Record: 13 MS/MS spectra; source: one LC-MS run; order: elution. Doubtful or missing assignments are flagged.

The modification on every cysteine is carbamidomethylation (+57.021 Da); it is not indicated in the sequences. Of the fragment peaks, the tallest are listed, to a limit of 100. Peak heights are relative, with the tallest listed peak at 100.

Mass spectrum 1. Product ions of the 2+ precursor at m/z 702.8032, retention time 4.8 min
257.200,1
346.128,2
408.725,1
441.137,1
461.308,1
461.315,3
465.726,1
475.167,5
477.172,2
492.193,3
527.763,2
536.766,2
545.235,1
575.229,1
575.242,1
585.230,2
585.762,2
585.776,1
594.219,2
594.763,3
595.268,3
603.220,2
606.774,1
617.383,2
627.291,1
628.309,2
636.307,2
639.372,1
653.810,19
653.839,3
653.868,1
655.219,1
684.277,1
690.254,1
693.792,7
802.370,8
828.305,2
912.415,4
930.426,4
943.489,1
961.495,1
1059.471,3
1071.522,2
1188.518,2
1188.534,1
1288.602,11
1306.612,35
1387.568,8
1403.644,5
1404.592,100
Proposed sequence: SEEEQSSS(ph)SVKK
Assignment confidence: high
Close rivals: SEEEQSS(ph)SSVKK (very low)
These differ only in where the modification sits.
Fragment annotation (top candidate): 461.308 -> y4, 628.309 -> y5, 802.370 -> y7, 930.426 -> y8, 465.726 -> y8 2+, 1059.471 -> y9, 1188.518 -> y10, 594.763 -> y10 2+, 346.128 -> b3, 475.167 -> b4, 603.220 -> b5, 690.254 -> b6, 912.415 -> y8-H2O, 961.495 -> y9-H3PO4, 585.762 -> y10-H2O 2+, 575.229 -> a5, 653.810 -> prec-H3PO4 2+, 693.792 -> prec-H2O 2+, 1404.592 -> prec, 441.137 -> internal SS(ph)SV, 595.268 -> y10 2+ iso1

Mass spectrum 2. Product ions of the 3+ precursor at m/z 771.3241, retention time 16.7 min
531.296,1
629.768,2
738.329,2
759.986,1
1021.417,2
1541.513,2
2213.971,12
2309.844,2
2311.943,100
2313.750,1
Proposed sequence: RDSS(ph)ESQLASTES(ph)DKPTTGR
Assignment confidence: very low
Close rivals: RDS(ph)SESQLASTES(ph)DKPTTGR (very low); RDSSES(ph)QLASTES(ph)DKPTTGR (very low); RDSS(ph)ESQLAS(ph)TESDKPTTGR (very low)
These differ only in where the modification sits.
Fragment annotation (top candidate): 531.296 -> y5, 629.768 -> y11 2+, 2311.943 -> prec

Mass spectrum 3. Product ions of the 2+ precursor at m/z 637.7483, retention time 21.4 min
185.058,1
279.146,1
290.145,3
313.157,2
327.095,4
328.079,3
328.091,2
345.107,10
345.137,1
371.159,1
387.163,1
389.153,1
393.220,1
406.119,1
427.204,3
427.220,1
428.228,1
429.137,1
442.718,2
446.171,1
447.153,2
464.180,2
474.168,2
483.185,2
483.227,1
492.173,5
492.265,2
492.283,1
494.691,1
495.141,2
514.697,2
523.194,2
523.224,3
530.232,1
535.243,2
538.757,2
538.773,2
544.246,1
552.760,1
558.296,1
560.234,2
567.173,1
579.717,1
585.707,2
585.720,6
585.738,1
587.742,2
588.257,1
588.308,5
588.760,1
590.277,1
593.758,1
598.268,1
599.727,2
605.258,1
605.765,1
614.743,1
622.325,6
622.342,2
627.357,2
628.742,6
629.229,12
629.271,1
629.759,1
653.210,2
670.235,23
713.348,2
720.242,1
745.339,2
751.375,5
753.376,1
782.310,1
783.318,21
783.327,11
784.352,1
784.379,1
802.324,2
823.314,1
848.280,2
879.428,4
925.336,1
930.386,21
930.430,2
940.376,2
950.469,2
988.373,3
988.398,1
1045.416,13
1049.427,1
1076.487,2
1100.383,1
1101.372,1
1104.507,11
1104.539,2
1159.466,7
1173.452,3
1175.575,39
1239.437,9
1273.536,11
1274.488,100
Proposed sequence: DNDFIY(ph)HDR
Assignment confidence: very high
Fragment annotation: 290.145 -> y2, 427.204 -> y3, 670.235 -> y4, 783.318 -> y5, 930.386 -> y6, 1045.416 -> y7, 1159.466 -> y8, 345.107 -> b3, 492.173 -> b4, 605.258 -> b5, 848.280 -> b6, 1100.383 -> b8, 653.210 -> y4-NH3, 514.697 -> y7-NH3 2+, 327.095 -> b3-H2O, 328.079 -> b3-NH3, 474.168 -> b4-H2O, 464.180 -> a4, 588.760 -> prec-H3PO4 2+, 628.742 -> prec-H2O 2+, 629.229 -> prec-NH3 2+, 1274.488 -> prec

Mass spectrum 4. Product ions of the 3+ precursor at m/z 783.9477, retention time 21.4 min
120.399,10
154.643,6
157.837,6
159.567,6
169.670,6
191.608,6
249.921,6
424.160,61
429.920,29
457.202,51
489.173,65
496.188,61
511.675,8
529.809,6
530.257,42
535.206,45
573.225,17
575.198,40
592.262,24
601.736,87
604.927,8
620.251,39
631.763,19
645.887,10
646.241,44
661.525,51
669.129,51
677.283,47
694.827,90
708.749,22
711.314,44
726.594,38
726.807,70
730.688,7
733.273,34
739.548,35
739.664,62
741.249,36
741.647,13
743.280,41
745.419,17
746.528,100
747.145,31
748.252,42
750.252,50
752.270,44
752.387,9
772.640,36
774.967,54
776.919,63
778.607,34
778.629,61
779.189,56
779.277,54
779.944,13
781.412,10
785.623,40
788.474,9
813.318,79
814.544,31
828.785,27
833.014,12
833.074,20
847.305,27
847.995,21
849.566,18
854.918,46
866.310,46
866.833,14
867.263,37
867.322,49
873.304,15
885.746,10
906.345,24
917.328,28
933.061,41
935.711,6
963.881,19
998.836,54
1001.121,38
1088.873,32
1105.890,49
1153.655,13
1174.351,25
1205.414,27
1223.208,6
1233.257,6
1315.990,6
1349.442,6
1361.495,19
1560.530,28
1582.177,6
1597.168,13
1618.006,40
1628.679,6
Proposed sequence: NMGGPY(ph)GGGNYGPGGSGGSGGY(ph)GGR
Assignment confidence: low
Close rivals: NMGGPYGGGNY(ph)GPGGSGGSGGY(ph)GGR (low)
These differ only in where the modification sits.
Fragment annotation (top candidate): 646.241 -> y6, 733.273 -> y7, 847.305 -> y9, 424.160 -> y9 2+, 496.188 -> y11 2+, 573.225 -> y13 2+, 601.736 -> y14 2+, 1205.414 -> b12

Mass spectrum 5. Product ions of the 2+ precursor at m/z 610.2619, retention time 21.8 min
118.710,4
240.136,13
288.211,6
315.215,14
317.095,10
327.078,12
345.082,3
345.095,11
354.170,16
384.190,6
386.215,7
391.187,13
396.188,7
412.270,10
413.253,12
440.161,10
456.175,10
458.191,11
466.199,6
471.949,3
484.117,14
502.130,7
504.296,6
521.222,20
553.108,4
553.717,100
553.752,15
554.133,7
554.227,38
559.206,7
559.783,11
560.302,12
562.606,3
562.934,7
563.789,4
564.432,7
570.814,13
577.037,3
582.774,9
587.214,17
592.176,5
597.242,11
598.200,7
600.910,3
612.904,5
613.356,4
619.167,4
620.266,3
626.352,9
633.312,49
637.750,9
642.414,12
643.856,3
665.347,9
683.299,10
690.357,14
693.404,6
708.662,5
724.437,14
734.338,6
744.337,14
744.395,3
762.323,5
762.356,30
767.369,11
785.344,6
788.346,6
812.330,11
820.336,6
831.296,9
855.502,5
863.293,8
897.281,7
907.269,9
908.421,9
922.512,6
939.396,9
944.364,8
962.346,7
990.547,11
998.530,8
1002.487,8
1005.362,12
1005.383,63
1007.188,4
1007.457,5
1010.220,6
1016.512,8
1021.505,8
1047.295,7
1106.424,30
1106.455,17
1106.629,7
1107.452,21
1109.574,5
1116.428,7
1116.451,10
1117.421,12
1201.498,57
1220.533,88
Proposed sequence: LTY(ph)EIEDEK
Assignment confidence: very high
Fragment annotation: 391.187 -> y3, 633.312 -> y5, 762.356 -> y6, 1005.383 -> y7, 1106.424 -> y8, 553.717 -> y8 2+, 587.214 -> b4, 944.364 -> b7, 744.337 -> y6-H2O, 440.161 -> b3-H2O

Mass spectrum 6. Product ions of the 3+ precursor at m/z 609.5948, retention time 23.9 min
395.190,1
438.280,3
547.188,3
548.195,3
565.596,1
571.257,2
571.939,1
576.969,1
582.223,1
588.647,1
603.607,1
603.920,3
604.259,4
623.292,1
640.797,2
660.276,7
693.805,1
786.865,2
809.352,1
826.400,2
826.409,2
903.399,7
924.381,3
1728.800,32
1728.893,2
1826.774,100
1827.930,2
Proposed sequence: RVSIS(ph)EGDDKIEY(ph)R
Assignment confidence: low
Close rivals: RVS(ph)ISEGDDKIEY(ph)R (low)
These differ only in where the modification sits.
Fragment annotation (top candidate): 547.188 -> y3, 660.276 -> y4, 903.399 -> y6, 623.292 -> b5, 809.352 -> b7, 924.381 -> b8, 640.797 -> b11 2+, 693.805 -> y11-H3PO4 2+, 438.280 -> b4-H2O, 826.409 -> b8-H3PO4, 603.920 -> prec-NH3 3+, 1826.774 -> prec, 604.259 -> prec-NH3 3+ iso1

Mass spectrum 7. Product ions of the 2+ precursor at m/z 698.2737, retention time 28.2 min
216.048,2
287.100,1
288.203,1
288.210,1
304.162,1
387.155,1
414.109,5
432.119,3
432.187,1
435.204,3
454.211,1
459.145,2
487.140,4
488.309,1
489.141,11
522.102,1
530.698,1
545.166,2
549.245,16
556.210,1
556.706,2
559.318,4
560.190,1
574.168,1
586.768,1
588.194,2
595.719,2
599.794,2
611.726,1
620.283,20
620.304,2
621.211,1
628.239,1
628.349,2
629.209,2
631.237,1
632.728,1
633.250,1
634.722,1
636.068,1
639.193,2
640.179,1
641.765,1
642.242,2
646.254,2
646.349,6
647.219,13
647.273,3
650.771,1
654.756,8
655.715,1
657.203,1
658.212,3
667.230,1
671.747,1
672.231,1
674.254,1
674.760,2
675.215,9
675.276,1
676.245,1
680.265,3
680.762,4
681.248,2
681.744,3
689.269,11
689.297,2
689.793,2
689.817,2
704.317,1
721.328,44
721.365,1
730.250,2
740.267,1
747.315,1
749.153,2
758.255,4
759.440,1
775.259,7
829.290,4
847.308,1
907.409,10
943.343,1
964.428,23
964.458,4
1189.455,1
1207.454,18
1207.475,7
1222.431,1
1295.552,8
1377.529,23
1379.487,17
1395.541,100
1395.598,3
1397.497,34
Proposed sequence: STY(ph)GWTANMER
Assignment confidence: very high
Fragment annotation: 304.162 -> y2, 435.204 -> y3, 549.245 -> y4, 620.283 -> y5, 721.328 -> y6, 907.409 -> y7, 454.211 -> y7 2+, 964.428 -> y8, 1207.454 -> y9, 654.756 -> y10 2+, 432.119 -> b3, 489.141 -> b4, 675.215 -> b5, 847.308 -> b7, 704.317 -> y6-NH3, 1189.455 -> y9-H2O, 595.719 -> y9-NH3 2+, 646.254 -> y10-NH3 2+, 414.109 -> b3-H2O, 657.203 -> b5-H2O, 758.255 -> b6-H2O, 829.290 -> b7-H2O, 943.343 -> b8-H2O, 647.219 -> a5, 689.269 -> prec-H2O 2+, 1395.541 -> prec, 487.140 -> internal Y(ph)GW

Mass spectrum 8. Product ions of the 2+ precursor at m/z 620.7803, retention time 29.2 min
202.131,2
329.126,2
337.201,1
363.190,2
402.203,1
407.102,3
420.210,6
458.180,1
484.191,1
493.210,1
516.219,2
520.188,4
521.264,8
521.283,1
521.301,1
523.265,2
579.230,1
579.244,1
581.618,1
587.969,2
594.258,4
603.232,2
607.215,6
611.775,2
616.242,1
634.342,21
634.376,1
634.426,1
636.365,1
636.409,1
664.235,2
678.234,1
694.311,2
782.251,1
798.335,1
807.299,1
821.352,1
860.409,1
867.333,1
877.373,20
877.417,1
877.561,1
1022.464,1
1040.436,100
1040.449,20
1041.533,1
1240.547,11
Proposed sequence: SIYY(ph)ITGESK
Assignment confidence: very high
Fragment annotation: 363.190 -> y3, 420.210 -> y4, 634.342 -> y6, 877.373 -> y7, 1040.436 -> y8, 607.215 -> b4, 821.352 -> b6, 402.203 -> y4-H2O, 611.775 -> prec-H2O 2+, 1240.547 -> prec, 407.102 -> internal YY(ph), 520.188 -> internal IYY(ph)

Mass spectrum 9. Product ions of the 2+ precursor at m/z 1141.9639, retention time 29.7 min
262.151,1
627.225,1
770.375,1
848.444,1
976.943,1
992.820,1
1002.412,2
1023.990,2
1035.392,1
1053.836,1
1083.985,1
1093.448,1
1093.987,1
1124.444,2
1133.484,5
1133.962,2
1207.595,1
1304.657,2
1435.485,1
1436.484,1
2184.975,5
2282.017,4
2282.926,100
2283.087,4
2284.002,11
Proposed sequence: S(ph)KSQDADS(ph)PGSSGAPENLTFK
Assignment confidence: very low
Close rivals: SKS(ph)QDADS(ph)PGSSGAPENLTFK (very low); S(ph)KS(ph)QDADSPGSSGAPENLTFK (very low)
These differ only in where the modification sits.
Fragment annotation (top candidate): 848.444 -> y7, 1207.595 -> y12, 1304.657 -> y13, 1435.485 -> b14, 1035.392 -> b10-H3PO4, 2282.926 -> prec, 1436.484 -> b14 iso1

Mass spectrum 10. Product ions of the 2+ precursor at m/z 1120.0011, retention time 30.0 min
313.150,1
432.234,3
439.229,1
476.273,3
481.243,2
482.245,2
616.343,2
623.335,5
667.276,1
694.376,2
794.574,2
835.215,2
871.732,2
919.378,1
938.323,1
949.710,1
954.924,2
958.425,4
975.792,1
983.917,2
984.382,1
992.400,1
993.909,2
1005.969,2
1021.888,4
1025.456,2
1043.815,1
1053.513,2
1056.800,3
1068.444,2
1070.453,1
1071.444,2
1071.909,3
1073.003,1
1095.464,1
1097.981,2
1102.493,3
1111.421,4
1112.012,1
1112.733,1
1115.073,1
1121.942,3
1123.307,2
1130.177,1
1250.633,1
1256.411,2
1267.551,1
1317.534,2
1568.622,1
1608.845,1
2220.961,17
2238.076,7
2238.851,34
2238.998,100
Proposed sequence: QTTVSNS(ph)QQAYQEAFEISK
Assignment confidence: very low
Close rivals: QTTVS(ph)NSQQAYQEAFEISK (very low); QTTVSNSQQAY(ph)QEAFEISK (very low)
These differ only in where the modification sits.
Fragment annotation (top candidate): 476.273 -> y4, 623.335 -> y5, 694.376 -> y6, 954.924 -> y16 2+, 313.150 -> b3-H2O, 2238.998 -> prec

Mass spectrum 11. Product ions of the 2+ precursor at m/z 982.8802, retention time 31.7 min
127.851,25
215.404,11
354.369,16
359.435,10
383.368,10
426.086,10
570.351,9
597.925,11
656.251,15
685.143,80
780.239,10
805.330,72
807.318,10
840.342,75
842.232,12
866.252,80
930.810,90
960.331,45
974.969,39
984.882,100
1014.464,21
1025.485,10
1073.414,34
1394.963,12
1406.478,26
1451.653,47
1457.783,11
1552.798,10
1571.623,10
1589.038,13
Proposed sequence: DY(ph)EETELISTTANY(ph)R
Assignment confidence: very low
Close rivals: DYEET(ph)ELISTTANY(ph)R (very low); DY(ph)EETELIS(ph)TTANYR (very low)
These differ only in where the modification sits.
Fragment annotation (top candidate): 805.330 -> y6, 960.331 -> b7, 1073.414 -> b8

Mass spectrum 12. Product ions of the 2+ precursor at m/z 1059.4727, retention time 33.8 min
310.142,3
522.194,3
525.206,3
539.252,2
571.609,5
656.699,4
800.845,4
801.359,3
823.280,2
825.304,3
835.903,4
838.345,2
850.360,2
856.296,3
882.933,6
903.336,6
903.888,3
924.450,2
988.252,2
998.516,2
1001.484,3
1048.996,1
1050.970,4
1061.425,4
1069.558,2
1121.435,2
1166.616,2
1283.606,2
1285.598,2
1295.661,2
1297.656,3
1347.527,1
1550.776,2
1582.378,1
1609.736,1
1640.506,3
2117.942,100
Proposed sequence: ATT(ph)PADGEEPAPEAEALAAAR
Assignment confidence: moderate
Close rivals: AT(ph)TPADGEEPAPEAEALAAAR (very low)
These differ only in where the modification sits.
Fragment annotation (top candidate): 998.516 -> y10, 1069.558 -> y11, 1166.616 -> y12, 1295.661 -> y13, 882.933 -> y18 2+, 522.194 -> b5, 823.280 -> b8, 924.450 -> y19-H3PO4 2+, 539.252 -> b6-H3PO4, 1050.970 -> prec-NH3 2+, 2117.942 -> prec

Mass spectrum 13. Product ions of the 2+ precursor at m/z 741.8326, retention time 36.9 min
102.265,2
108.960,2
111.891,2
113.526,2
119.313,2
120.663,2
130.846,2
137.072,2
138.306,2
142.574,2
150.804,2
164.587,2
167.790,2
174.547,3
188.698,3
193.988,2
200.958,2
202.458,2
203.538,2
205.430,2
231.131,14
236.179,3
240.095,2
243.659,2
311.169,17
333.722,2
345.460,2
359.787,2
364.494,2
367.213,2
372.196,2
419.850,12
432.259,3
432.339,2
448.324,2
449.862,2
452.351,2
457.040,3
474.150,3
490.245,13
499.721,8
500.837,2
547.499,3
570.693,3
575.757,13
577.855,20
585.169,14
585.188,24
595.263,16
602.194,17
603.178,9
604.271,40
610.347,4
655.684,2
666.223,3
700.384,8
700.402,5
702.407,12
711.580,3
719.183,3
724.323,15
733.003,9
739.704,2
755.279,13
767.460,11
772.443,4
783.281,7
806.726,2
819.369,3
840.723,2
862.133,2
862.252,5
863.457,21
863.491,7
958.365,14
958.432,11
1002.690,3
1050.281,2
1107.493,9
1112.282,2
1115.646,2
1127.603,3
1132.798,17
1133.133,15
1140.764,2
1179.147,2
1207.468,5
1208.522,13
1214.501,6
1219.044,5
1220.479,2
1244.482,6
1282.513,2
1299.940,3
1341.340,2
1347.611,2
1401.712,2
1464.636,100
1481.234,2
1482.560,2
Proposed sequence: QFTY(ph)YPLVEDK
Assignment confidence: high
Fragment annotation: 490.245 -> y4, 700.384 -> y6, 863.457 -> y7, 604.271 -> y9 2+, 783.281 -> b5, 595.263 -> y9-H2O 2+, 755.279 -> a5

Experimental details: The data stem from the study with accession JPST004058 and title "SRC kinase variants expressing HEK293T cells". The biological material was derived from Homo sapiens. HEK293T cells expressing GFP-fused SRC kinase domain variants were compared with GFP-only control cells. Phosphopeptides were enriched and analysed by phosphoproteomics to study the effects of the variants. Sample conditions: strain: HEK293T; material: cell lysate; extract: TiO2 phosphopeptide enrichment. For digestion, trypsin was used.